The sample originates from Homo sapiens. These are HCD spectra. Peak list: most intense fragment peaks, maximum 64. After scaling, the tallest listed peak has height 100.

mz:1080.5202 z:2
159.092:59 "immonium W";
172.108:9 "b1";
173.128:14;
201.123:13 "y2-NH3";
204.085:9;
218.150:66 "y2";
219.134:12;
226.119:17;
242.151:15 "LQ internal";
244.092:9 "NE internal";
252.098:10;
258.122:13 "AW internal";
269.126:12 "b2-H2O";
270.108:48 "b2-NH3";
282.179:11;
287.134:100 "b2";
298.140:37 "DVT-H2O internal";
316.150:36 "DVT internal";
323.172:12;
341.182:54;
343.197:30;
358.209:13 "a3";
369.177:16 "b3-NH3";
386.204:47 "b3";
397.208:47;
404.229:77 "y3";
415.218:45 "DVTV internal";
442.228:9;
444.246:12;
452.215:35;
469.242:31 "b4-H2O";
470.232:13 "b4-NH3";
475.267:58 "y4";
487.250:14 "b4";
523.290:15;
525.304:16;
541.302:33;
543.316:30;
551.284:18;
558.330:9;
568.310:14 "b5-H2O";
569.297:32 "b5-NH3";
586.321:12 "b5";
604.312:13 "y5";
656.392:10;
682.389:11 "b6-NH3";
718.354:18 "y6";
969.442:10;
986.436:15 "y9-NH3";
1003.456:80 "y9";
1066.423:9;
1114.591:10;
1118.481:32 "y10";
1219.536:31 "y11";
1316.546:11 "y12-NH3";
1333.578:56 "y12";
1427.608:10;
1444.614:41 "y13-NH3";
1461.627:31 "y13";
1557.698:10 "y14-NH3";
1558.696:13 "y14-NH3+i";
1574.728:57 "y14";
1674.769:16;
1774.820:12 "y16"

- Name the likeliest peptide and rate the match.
  (carb)-KDVTVLQNTDGNNNEAWAK (prob. 0.99)

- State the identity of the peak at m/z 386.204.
  m/z 386.204 is identified as b3, representing the first 3 residues (KDV), charge 1+.